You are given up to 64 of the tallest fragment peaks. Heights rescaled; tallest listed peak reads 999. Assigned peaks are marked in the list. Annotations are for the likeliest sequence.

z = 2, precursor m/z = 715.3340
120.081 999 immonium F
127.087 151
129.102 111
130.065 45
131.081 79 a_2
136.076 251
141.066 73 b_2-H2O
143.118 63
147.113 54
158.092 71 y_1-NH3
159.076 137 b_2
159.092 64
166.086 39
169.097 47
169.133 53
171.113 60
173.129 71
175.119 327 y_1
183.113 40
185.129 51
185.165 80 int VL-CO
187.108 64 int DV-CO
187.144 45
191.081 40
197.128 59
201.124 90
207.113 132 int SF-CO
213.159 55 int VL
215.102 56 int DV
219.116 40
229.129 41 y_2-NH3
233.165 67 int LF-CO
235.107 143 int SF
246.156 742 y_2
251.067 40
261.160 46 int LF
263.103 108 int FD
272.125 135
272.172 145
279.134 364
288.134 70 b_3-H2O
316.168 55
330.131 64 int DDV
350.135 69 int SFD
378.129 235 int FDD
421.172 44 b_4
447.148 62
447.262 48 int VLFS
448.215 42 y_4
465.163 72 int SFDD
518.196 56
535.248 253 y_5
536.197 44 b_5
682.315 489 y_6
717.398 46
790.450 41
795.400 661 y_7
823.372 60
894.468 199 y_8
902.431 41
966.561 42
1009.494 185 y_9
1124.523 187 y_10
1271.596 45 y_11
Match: ASFDDVLFSSDAR - 0.99
Monoisotopic mass: 1428.6521 Da; Mass error: +0.9 ppm; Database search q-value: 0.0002

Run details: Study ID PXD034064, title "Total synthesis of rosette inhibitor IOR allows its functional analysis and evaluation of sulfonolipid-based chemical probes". The proteins were cleaved with trypsin.